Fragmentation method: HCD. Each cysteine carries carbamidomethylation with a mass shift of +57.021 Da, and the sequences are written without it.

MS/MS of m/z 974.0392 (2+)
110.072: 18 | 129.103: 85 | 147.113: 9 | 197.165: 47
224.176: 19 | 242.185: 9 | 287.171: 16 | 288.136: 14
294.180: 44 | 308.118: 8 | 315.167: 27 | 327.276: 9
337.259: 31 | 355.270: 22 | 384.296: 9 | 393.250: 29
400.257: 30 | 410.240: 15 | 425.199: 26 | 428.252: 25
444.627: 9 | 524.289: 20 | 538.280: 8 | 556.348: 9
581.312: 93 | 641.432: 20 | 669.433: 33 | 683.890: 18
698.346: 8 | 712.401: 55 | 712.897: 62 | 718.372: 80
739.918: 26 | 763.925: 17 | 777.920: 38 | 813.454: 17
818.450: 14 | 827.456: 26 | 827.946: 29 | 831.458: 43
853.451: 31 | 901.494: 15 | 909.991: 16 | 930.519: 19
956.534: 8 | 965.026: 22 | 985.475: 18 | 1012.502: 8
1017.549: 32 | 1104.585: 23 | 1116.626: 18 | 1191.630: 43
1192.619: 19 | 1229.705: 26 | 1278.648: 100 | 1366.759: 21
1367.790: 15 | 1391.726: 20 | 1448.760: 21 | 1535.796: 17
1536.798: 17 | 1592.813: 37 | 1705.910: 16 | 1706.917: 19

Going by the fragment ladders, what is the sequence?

The neutral mass is 1946.064 Da for the 2+ precursor at m/z 974.0392.

With water plus a proton (19.018) as the starting point, the y ladder from the C-terminus reads:
y1 147.113: +128.095 = K
y2 294.180: +147.067 = F
y3 393.250: +99.070 = V
y4 524.289: +131.039 = M
y5 581.312: +57.023 = G
y6 718.372: +137.060 = H
y7 831.458: +113.086 = L/I
y? 1104.585: +273.127 = a gap, perhaps C(+57.02) + L/I, or S + W
y? 1191.630: +87.045 = S
y? 1278.648: +87.018 = S
y? 1391.726: +113.078 = L/I
y? 1448.760: +57.034 = G
y? 1535.796: +87.036 = S
y? 1592.813: +57.017 = G
y? 1705.910: +113.097 = L/I
Last y ion to whole peptide (MH+): 241.16 = a gap, perhaps K + L/I, or L/I + Q

Starting from a proton (1.007), the b series reads from the N-terminus:
b2 242.185: +241.178 = a gap, perhaps K + L/I
b3 355.270: +113.085 = L/I
b? 556.348: +201.078 = a gap, perhaps N + S
b? 669.433: +113.085 = L/I
b? 930.519: +261.086 = a gap, perhaps C(+57.02) + T, or M(+15.99) + N
b? 1017.549: +87.030 = S
b? 1116.626: +99.077 = V
b? 1229.705: +113.079 = L/I
b? 1366.759: +137.054 = H

The complement of y 1104.585 lies 87.03 from b 930.519: S

Together the steps give [241.178 Da]LGSGLSSSSVLHGMVFK, with each open stretch written as its mass. Mass does not tell L from I, so L stands for either.

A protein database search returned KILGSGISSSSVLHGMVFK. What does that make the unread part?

241.178 = KI (calculated 241.179)
Its calculated mass is 1946.066 Da, and the precursor gives 1946.064.

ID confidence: 99%
Matched peaks:
147.11  y1
294.18  y2
393.25  y3
524.29  y4
581.31  y5
718.37  y6
831.46  y7
1104.59  y10
1191.63  y11
1278.65  y12
1391.73  y13
1448.76  y14
1535.80  y15
1592.81  y16
1705.91  y17
853.45  y17++
909.99  y18++
242.19  b2
355.27  b3
556.35  b6
669.43  b7
930.52  b10
1017.55  b11
1116.63  b12
1229.71  b13
1366.76  b14
683.89  b14++
712.40  b15++
777.92  b16++
827.46  b17++
129.10  y1-H2O
901.49  y18-NH3++
224.18  b2-H2O
337.26  b3-H2O
1536.80  b16-H2O
818.45  b17-H2O++
327.28  a3
641.43  a7
965.03  prec-H2O++
288.14  GMV internal
315.17  LGSG internal
425.20  HGMV internal
110.07  imm H
712.90  b15++ 13C
1706.92  y17 13C